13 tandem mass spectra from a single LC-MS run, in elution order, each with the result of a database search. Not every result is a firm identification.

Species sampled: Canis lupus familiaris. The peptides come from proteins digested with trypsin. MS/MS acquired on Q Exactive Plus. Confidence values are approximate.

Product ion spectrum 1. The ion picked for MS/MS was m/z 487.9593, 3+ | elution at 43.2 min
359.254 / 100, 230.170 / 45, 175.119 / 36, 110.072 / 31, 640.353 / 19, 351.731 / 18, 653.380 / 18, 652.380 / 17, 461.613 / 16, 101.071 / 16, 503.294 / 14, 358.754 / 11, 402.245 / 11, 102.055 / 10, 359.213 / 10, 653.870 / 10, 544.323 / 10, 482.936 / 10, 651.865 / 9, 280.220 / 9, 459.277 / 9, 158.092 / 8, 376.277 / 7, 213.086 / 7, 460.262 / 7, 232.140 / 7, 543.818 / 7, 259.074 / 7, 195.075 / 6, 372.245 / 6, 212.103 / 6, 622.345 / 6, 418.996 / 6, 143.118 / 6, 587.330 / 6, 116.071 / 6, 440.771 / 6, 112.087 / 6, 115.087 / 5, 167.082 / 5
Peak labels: [(175.119, "y1 +R"), (544.323, "y4 +QQL"), (351.731, "b2^2+ +[+229.1629]-K[+229.1629]D"), (459.277, "b4^2+ +QS"), (587.330, "b6^2+ +QQ"), (158.092, "y1-NH3"), (101.071, "immonium Q"), (112.087, "immonium R-NH3"), (230.170, "cleaved tag")]
Possible sequences: {"[+229.1629]-K[+229.1629]DQSQQLR as its M+1 isotope": 0.95}
Chemical formula: C56[13C]8H111N17[15N]2O19
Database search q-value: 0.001
Protein's organism: Canis lupus

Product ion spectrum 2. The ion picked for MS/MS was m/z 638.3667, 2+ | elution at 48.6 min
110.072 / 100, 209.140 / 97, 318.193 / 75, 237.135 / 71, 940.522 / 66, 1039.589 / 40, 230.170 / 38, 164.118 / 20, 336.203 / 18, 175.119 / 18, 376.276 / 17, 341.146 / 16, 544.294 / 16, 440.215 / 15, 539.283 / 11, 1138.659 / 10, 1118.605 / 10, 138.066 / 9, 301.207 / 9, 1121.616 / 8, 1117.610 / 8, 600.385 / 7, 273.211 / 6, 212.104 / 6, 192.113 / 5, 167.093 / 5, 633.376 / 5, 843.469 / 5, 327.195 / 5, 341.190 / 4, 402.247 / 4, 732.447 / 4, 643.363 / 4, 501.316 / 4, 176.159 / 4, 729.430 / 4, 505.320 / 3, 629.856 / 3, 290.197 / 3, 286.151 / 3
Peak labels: [(376.276, "y1 +K[+229.1629]"), (505.320, "y2 +E"), (633.376, "y3 +Q"), (732.447, "y4 +V"), (301.207, "b1 +[+229.1629]-A"), (544.294, "b3 +QD"), (643.363, "b4 +V"), (273.211, "a1"), (629.856, "precursor-NH3^2+"), (230.170, "cleaved tag")]
Possible sequences: {"[+229.1629]-AQDVQEK[+229.1629]": 0.85}
Chemical formula: C49[13C]8H96N12[15N]2O18
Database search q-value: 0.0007
Protein's organism: Canis lupus
Cleavage: one end was not made by the enzyme

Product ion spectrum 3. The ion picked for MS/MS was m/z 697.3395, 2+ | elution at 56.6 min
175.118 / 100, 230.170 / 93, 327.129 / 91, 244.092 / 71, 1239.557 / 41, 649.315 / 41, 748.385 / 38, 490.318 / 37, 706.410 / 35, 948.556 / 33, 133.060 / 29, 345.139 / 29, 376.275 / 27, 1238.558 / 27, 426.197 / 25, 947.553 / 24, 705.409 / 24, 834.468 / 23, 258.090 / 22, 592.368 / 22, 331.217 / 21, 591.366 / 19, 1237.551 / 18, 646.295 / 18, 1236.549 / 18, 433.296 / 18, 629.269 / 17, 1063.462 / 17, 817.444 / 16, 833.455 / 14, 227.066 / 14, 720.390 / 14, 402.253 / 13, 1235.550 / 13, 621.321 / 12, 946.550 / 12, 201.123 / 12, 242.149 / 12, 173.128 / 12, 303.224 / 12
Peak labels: [(175.118, "y1 +R"), (646.295, "y5"), (1063.462, "y9"), (331.217, "b1 +[+229.1629]-T"), (402.253, "b2 +A"), (649.315, "b4 +SC[+57.0215]"), (748.385, "b5 +V"), (629.269, "y5-NH3"), (303.224, "a1"), (621.321, "a4"), (720.390, "a5"), (230.170, "cleaved tag")]
Possible sequences: {"[+229.1629]-TASC[+57.0215]VPC[+57.0215]VDR": 0.99}
Chemical formula: C53[13C]4H97N16[15N]O19S2
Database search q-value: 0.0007
Cleavage: one end was not made by the enzyme

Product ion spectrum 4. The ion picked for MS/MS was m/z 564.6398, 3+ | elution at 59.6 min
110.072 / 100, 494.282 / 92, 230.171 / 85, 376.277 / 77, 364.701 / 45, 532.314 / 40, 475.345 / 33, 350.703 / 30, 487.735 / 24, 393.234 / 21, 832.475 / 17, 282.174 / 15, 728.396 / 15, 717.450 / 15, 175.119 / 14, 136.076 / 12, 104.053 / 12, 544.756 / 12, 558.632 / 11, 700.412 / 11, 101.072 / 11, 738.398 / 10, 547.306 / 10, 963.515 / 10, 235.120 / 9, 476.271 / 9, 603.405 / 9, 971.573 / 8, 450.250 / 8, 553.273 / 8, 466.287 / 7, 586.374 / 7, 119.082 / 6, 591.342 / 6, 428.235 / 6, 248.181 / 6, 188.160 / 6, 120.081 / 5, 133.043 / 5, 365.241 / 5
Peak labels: [(376.277, "y1 +K[+229.1629]"), (475.345, "y2 +V"), (603.405, "y3 +Q"), (717.450, "y4 +N"), (832.475, "y5 +D"), (963.515, "y6 +M"), (393.234, "b1 +[+229.1629]-Y"), (494.282, "b2 +T"), (591.342, "b3 +P"), (728.396, "b4 +H"), (364.701, "b4^2+"), (487.735, "b6^2+ +MD"), (544.756, "b7^2+ +N"), (586.374, "y3-NH3"), (476.271, "b2-H2O"), (365.241, "a1"), (466.287, "a2"), (558.632, "precursor-NH3^3+"), (235.120, "PH internal"), (101.072, "immonium Q"), (104.053, "immonium M"), (110.072, "immonium H"), (136.076, "immonium Y"), (230.171, "cleaved tag")]
Possible sequences: {"[+229.1629]-YTPHMDNQVK[+229.1629] as its M+1 isotope": 0.99}
Chemical formula: C69[13C]8H121N17[15N]2O21S
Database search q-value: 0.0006
Protein's organism: Canis lupus

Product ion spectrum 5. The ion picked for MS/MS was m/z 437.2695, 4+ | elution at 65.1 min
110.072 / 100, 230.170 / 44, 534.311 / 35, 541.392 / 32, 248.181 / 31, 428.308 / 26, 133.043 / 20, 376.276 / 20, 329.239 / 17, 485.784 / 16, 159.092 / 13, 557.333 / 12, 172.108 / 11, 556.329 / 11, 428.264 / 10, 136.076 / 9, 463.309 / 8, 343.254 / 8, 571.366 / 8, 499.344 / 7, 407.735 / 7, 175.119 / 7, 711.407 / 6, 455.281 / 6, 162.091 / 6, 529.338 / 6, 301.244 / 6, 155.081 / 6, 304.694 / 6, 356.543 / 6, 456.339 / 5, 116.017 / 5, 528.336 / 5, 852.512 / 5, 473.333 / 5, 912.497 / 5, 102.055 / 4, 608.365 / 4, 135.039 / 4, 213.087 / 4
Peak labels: no ion series assigned
Possible sequences: no confident match

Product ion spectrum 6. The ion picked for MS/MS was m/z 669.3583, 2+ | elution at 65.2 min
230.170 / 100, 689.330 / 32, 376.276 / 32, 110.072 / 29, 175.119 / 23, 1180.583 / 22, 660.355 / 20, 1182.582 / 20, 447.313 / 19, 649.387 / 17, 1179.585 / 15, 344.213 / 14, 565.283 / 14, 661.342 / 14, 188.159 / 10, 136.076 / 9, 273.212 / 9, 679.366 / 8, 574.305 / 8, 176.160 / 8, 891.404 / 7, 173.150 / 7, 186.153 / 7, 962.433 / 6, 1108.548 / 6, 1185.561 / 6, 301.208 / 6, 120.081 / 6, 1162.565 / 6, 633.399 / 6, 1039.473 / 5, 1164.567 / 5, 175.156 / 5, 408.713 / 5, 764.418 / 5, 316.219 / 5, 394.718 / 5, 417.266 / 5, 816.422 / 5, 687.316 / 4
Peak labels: [(376.276, "y1 +K[+229.1629]"), (447.313, "y2 +A"), (649.387, "y3 +W[+15.9949]"), (764.418, "y4 +D"), (344.213, "b1 +[+229.1629]-N"), (574.305, "b3 +TE"), (689.330, "b4 +D"), (891.404, "b5 +W[+15.9949]"), (962.433, "b6 +A"), (316.219, "a1"), (417.266, "a2"), (660.355, "precursor-H2O^2+"), (230.170, "cleaved tag")]
Possible sequences: {"[+229.1629]-NTEDW[+15.9949]AK[+229.1629]": 0.90}
Chemical formula: C53[13C]8H94N12[15N]2O19
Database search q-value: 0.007

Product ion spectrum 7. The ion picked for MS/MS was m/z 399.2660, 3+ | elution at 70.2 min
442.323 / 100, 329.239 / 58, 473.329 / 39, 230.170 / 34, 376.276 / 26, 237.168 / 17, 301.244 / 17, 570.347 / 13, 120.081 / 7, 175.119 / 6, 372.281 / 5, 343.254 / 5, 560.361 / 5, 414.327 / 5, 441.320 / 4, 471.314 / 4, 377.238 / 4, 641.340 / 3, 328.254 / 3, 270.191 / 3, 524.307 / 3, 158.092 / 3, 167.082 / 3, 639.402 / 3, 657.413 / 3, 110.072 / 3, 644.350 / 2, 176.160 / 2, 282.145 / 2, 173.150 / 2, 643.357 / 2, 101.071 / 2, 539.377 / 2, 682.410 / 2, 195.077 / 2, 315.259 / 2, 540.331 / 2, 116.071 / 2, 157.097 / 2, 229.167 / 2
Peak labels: [(376.276, "y1 +K[+229.1629]"), (473.329, "y2 +P"), (237.168, "y2^2+"), (560.361, "y3 +S"), (657.413, "y4 +P"), (329.239, "b1 +[+229.1629]-V"), (442.323, "b2 +L"), (539.377, "b3 +P"), (639.402, "y4-H2O"), (301.244, "a1"), (414.327, "a2"), (282.145, "PPS internal"), (230.170, "cleaved tag")]
Possible sequences: {"[+229.1629]-VLPPSPK[+229.1629]": 0.99}
Chemical formula: C51[13C]8H100N10[15N]2O13
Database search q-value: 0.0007
Cleavage: one end was not made by the enzyme

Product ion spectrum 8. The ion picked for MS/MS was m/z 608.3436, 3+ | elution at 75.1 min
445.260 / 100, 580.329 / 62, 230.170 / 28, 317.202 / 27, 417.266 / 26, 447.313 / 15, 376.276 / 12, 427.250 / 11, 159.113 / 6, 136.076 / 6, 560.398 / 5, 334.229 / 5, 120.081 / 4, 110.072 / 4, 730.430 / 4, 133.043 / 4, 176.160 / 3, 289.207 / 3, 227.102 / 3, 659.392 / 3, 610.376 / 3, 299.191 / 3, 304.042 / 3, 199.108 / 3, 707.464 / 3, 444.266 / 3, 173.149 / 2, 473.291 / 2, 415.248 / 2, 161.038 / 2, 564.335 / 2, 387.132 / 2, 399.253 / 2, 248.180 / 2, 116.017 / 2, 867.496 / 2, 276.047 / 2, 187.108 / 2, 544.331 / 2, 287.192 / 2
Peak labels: [(376.276, "y1 +K[+229.1629]"), (447.313, "y2 +A"), (560.398, "y3 +L"), (707.464, "y4 +F"), (867.496, "y5 +C[+57.0215]"), (187.108, "b2 +SV"), (659.392, "b4 +DK[+229.1629]"), (730.430, "b5 +A"), (159.113, "a2"), (120.081, "immonium F"), (133.043, "immonium C(cam)"), (230.170, "cleaved tag")]
Possible sequences: {"SVDK[+229.1629]APEC[+57.0215]FLAK[+229.1629]": 0.90}
Chemical formula: C76[13C]8H137N17[15N]2O23S
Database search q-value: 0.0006

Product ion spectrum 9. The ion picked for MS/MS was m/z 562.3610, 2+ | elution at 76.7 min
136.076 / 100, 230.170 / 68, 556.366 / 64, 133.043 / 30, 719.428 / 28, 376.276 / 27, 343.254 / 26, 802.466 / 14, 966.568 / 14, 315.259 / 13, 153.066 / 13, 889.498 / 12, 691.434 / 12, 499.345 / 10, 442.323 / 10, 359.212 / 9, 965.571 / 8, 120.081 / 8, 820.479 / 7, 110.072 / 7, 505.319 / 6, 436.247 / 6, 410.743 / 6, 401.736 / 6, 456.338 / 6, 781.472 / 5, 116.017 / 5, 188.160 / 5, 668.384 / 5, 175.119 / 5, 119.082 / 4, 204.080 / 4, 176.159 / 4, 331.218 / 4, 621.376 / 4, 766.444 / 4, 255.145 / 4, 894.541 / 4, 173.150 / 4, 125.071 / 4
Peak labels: no ion series assigned
Possible sequences: not identified

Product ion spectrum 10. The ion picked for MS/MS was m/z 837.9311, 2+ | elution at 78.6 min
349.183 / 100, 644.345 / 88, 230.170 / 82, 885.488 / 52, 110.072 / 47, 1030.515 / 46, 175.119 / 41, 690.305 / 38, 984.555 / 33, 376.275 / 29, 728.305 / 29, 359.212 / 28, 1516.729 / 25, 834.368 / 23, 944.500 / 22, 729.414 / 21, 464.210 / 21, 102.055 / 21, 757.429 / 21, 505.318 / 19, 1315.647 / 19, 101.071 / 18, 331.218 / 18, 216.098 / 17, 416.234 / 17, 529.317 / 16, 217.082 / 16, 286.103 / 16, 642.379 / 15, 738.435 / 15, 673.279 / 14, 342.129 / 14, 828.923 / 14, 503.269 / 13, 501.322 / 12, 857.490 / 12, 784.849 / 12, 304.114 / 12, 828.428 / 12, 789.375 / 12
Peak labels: [(175.119, "y1 +R"), (349.183, "y3 +SS"), (464.210, "y4 +D"), (690.305, "y6 +PE"), (789.375, "y7 +V"), (1030.515, "y9 +LQ"), (1315.647, "y12 +GLD"), (359.212, "b1 +[+229.1629]-E"), (416.234, "b2 +G"), (529.317, "b3 +L"), (644.345, "b4 +D"), (757.429, "b5 +L"), (885.488, "b6 +Q"), (984.555, "b7 +V"), (673.279, "y6-NH3"), (331.218, "a1"), (501.322, "a3"), (857.490, "a6"), (828.428, "precursor-H2O^2+"), (828.923, "precursor-NH3^2+"), (342.129, "PED internal"), (101.071, "immonium Q"), (102.055, "immonium E"), (230.170, "cleaved tag")]
Possible sequences: {"[+229.1629]-EGLDLQVPEDSSR as its M+1 isotope": 0.99}
Chemical formula: C67[13C]4H117N18[15N]O27
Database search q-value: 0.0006

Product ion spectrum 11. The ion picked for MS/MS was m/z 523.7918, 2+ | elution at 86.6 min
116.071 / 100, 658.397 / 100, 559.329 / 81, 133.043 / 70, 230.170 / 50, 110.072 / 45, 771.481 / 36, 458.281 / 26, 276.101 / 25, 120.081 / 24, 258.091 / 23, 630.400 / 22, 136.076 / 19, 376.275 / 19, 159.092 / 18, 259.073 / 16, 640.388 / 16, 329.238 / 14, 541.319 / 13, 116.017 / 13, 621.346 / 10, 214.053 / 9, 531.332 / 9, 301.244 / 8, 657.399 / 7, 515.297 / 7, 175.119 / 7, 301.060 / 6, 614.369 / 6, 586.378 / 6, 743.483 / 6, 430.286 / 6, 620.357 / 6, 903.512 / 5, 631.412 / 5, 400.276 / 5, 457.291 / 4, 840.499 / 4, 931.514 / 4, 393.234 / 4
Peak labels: [(116.071, "y1 +P"), (276.101, "y2 +C[+57.0215]"), (329.238, "b1 +[+229.1629]-V"), (458.281, "b2 +E"), (559.329, "b3 +T"), (658.397, "b4 +V"), (771.481, "b5 +I"), (931.514, "b6 +C[+57.0215]"), (258.091, "y2-H2O"), (541.319, "b3-H2O"), (640.388, "b4-H2O"), (301.244, "a1"), (430.286, "a2"), (531.332, "a3"), (630.400, "a4"), (743.483, "a5"), (903.512, "a6"), (133.043, "immonium C(cam)"), (230.170, "cleaved tag")]
Possible sequences: {"[+229.1629]-VETVIC[+57.0215]P": 0.99}
Chemical formula: C43[13C]4H80N9[15N]O14S
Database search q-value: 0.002
Cleavage: one end was not made by the enzyme

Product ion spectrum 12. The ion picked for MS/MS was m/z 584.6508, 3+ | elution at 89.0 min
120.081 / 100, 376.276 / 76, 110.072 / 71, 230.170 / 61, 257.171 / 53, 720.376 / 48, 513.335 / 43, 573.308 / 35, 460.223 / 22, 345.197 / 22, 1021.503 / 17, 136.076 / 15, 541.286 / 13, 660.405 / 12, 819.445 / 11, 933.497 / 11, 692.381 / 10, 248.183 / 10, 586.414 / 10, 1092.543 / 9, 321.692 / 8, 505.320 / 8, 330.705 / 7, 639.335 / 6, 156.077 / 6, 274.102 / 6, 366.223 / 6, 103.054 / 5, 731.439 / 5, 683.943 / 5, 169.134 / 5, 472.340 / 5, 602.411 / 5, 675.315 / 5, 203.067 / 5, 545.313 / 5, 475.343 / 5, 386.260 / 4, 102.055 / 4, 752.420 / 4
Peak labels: [(376.276, "y1 +K[+229.1629]"), (513.335, "y2 +H"), (257.171, "y2^2+"), (660.405, "y3 +F"), (330.705, "y3^2+"), (731.439, "y4 +A"), (366.223, "y4^2+"), (933.497, "y6 +SD"), (345.197, "b1 +[+229.1629]-N[+0.9840]"), (460.223, "b2 +D"), (573.308, "b3 +L"), (720.376, "b4 +F"), (819.445, "b5 +V"), (1021.503, "b7 +SD"), (1092.543, "b8 +A"), (545.313, "a3"), (692.381, "a4"), (203.067, "SD internal"), (274.102, "SDA internal"), (110.072, "immonium H"), (120.081, "immonium F"), (230.170, "cleaved tag")]
Possible sequences: {"[+229.1629]-N[+0.9840]DLFVSDAFHK[+229.1629]": 0.99}
Chemical formula: C75[13C]8H124N16[15N]2O23
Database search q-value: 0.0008

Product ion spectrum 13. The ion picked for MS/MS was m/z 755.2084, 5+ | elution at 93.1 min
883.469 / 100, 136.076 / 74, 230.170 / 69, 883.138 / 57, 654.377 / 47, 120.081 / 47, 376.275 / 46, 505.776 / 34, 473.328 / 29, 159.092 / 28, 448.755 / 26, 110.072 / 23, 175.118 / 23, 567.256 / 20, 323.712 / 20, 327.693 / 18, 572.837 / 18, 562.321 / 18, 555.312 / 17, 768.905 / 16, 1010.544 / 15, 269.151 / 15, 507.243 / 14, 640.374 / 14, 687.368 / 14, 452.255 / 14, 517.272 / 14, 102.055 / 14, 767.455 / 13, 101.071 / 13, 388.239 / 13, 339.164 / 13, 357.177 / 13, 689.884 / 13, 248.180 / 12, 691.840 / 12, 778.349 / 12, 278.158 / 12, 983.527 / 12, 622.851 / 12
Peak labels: [(175.118, "y1 +R"), (323.712, "y3^2+ +NK[+229.1629]"), (622.851, "y8^2+"), (687.368, "y9^2+ +E"), (768.905, "y10^2+ +Y"), (883.138, "y18^3+"), (555.312, "b3 +[+229.1629]-HST"), (278.158, "b3^2+"), (654.377, "b4 +V"), (327.693, "b4^2+"), (767.455, "b5 +L"), (448.755, "b6^2+ +E"), (1010.544, "b7 +N"), (505.776, "b7^2+"), (562.321, "b8^2+ +L"), (269.151, "b3-H2O^2+"), (339.164, "LEN-H2O internal"), (357.177, "LEN internal"), (101.071, "immonium Q"), (102.055, "immonium E"), (110.072, "immonium H"), (136.076, "immonium Y"), (230.170, "cleaved tag"), (883.469, "y18^3+ 13C")]
Possible sequences: {"[+229.1629]-HSTVLENLPNK[+229.1629]ADLDQYELLC[+57.0215]PDNK[+229.1629]R as its M+2 isotope": 0.60, "[+229.1629]-HSTVLENLPN[+0.9840]K[+229.1629]ADLDQYELLC[+57.0215]PDNK[+229.1629]R as its M+1 isotope": 0.20, "[+229.1629]-HSTVLENLPNK[+229.1629]ADLDQ[+0.9840]YELLC[+57.0215]PDNK[+229.1629]R as its M+1 isotope": 0.05}